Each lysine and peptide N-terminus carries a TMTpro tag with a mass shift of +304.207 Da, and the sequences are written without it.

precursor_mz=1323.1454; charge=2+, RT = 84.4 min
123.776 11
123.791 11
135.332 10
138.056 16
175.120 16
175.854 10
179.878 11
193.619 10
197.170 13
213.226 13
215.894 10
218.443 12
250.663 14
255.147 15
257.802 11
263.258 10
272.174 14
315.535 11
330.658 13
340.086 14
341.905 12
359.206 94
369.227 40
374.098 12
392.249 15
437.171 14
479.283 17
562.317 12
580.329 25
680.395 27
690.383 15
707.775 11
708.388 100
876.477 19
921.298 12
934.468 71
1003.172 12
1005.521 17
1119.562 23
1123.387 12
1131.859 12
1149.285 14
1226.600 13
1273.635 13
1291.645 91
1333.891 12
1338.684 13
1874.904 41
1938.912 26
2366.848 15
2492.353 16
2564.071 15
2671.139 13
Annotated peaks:
175.12 → y1
272.17 → y2
359.21 → y3
934.47 → y8
392.25 → b1
479.28 → b2
580.33 → b3
708.39 → b4
876.48 → b6
1005.52 → b7
1119.56 → b8
255.15 → y2-NH3
562.32 → b3-H2O
690.38 → b4-H2O
680.40 → a4
Candidates:
1. SSTQPAENSSVAM[Oxidation]TPTYVDSPR - secure
PTMs: oxidation on M13 | Elemental formula: C104[13C]7H178N28[15N]2O42S | Calculated monoisotopic mass: 2644.2611 Da | Precursor mass error: +5.7 ppm | Explained intensity: 44% | Organism: Mus musculus

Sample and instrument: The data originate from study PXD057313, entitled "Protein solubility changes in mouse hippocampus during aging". The analysed material came from Mus musculus. Recorded for this sample: run type: fraction series; material: hippocampus; fraction: 27. Digestion was done with trypsin. Mass spectrometer: Orbitrap Exploris 480. Fragmentation method: HCD.